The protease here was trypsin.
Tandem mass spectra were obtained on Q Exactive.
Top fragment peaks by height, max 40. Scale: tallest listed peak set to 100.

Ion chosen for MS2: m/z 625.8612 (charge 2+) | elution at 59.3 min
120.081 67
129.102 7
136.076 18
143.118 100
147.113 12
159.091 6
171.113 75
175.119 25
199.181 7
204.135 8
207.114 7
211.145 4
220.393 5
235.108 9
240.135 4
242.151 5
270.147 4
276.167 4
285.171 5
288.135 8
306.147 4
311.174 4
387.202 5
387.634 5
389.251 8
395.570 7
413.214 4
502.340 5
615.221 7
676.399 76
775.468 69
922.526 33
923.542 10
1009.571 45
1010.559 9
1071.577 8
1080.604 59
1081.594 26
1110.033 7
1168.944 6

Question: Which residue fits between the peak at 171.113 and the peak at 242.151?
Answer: A gap of 71.038 fits alanine (A), residue mass 71.037.

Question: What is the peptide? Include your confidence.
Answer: AVASFVSSLLTR - confident, 99%

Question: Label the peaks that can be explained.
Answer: 175.119 y1 +R | 276.167 y2 +T | 389.251 y3 +L | 502.340 y4 +L | 676.399 y6 +SS | 775.468 y7 +V | 1009.571 y9 +SF | 1080.604 y10 +A | 171.113 b2 +AV | 242.151 b3 +A | 311.174 b4-H2O | 143.118 a2 | 207.114 internal SF-CO | 235.108 internal SF | 288.135 internal ASF-H2O | 306.147 internal ASF | 120.081 immonium F

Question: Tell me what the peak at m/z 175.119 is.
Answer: m/z 175.119 = y1; the last residue (R), charge 1+.

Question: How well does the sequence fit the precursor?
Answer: With a calculated m/z of 625.8588, the error comes to +3.8 ppm.